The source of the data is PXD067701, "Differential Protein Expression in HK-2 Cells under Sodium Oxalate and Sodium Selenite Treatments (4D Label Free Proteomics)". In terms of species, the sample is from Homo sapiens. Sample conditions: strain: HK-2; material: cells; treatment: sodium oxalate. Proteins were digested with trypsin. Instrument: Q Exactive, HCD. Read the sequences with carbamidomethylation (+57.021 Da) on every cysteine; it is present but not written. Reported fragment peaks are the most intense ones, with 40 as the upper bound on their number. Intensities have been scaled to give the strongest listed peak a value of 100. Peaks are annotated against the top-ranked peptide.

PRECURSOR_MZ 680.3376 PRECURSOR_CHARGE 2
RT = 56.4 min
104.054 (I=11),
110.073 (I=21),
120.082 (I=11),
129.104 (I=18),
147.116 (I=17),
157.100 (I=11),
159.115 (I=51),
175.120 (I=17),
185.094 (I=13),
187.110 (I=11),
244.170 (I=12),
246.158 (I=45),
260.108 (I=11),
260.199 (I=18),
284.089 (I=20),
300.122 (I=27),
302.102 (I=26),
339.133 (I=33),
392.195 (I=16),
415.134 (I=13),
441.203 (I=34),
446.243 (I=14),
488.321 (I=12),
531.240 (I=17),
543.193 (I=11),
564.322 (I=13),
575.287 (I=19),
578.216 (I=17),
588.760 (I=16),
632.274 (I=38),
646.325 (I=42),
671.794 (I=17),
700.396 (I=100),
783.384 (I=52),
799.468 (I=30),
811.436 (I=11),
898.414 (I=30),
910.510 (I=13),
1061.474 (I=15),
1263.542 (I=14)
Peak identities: y(2) +IK at 260.199, y(6) at 700.396, y(7) +V at 799.468, b(3) +EGD at 302.102, y(1)-H2O at 129.104, b(3)-H2O at 284.089, b(4)-H2O at 415.134, b(5)-H2O at 543.193, immonium M at 104.054
Best hit: EGDMQVPDLDIK, probability 85%
Modifications: none; Molecular formula: C57H94N14O22S; Monoisotopic mass: 1358.6388 Da; Precursor mass error: +16.1 ppm; Intensity explained: 27%; Bond coverage: 4 of 11; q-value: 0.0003; Source protein: Neuroblast differentiation-associated protein AHNAK (AHNAK, Q09666); Location: 3899-3910; Cleavage: one end was not made by the enzyme; Stretches of unproven order: E1-D3, M4-Q5, P7-D10, I11-K12